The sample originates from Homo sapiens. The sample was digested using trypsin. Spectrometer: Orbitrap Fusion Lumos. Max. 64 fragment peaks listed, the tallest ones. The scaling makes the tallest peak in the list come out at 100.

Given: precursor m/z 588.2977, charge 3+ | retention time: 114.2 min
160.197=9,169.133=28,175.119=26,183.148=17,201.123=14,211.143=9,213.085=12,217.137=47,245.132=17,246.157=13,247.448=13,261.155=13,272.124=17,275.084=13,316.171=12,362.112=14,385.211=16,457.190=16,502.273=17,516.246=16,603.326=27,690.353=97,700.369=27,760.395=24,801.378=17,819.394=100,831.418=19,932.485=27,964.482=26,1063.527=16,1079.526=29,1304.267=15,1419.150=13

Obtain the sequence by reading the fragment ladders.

For precursor m/z 588.2977 and charge 3+: neutral mass 1761.871 Da.

Reading from the C-terminal end, the y series starts at water plus a proton (19.018):
y1 175.119: +156.101 = R
y2 246.157: +71.038 = A
y4 502.273: +256.116 = tentatively Q + Q
y5 603.326: +101.053 = T
y6 690.353: +87.027 = S
y7 819.394: +129.041 = E
y8 932.485: +113.091 = L/I
y9 1063.527: +131.042 = M
Remainder from the last y ion to MH+: 699.35 = a gap of unknown composition

b series (read from the N-terminus; start 1.007, a proton):
b2 245.132: +244.125 = a gap that may be F + P, or L/I + M (this step gives no order)
b3 316.171: +71.039 = A
b5 516.246: +200.075 = a gap that may be A + E (this step gives no order)
b7 700.369: +184.123 = a gap that may be A + L/I (this step gives no order)
b8 831.418: +131.049 = M

These steps get as far as [244.125 Da]A[200.075 Da][184.123 Da]MLEST[256.116 Da]AR, leaving the gaps open. Each L may be isoleucine.

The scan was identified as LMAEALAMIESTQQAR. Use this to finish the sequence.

244.125 = LM (calculated 244.125)
200.075 = EA (calculated 200.080)
184.123 = LA (calculated 184.121)
256.116 = QQ (calculated 256.117)
Calculated mass 1761.875 Da; observed 1761.871 Da.

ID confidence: near certain, 99%
Ions assigned: [(175.12, "y1"), (217.14, "a2"), (245.13, "b2"), (246.16, "y2"), (272.12, "int AEA"), (316.17, "b3"), (385.21, "int AEAL"), (502.27, "y4"), (516.25, "b5"), (603.33, "y5"), (690.35, "y6"), (700.37, "b7"), (801.38, "y7-H2O"), (819.39, "y7"), (831.42, "b8"), (932.49, "y8"), (1063.53, "y9")]